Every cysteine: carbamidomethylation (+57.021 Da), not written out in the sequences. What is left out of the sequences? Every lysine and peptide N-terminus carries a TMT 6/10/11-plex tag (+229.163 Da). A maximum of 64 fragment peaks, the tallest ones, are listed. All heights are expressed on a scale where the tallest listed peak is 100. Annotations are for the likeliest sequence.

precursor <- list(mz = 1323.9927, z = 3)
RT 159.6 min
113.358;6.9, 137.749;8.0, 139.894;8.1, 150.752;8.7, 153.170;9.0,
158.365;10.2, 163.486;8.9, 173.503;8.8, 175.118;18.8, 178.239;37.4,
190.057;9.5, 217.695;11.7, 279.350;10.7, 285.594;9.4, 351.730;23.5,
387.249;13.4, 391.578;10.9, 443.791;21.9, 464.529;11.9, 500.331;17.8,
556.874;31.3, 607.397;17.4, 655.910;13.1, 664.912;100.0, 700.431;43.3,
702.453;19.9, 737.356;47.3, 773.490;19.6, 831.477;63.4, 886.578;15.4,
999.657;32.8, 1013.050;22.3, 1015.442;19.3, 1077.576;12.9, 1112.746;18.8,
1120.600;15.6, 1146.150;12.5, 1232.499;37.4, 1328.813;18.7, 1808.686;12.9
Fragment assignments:
664.912	b8++
831.477	b11++
737.356	y6
700.431	b9++
1232.499	y10
999.657	b5
556.874	b6++
351.730	b2++
1013.050	b14++
443.791	b4++
702.453	b2
773.490	b3
1015.442	y8
1112.746	b6
175.118	y1
1328.813	b8
500.331	b5++
607.397	b7++
1120.600	b16++
886.578	b4
387.249	b3++
655.910	b8-H2O++
Best candidate: KDAILLTDAFDFTDQSLNSALGCYDGNVYER (confidence 0.99)
Modifications: only the fixed ones
Precursor mass error: +1.4 ppm
Cleavages seen: 15 of 30
From protein: Acyl-coenzyme A oxidase (ACOX2, A0ABI7YSE2)
Protein positions: 618-648
Observed mass: 3968.956 Da
Order not shown by the fragments: K1-D2, F10-D11, F12-D14, Q15-S16, L17-L21, G22-C23, Y24-D25, G26-E30

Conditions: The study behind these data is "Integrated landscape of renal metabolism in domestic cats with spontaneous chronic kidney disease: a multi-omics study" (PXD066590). The sample originates from Felis catus. Conditions of this sample: material: kidney cortex. Digestion protease: trypsin. Tandem mass spectra were obtained on Orbitrap Fusion Lumos.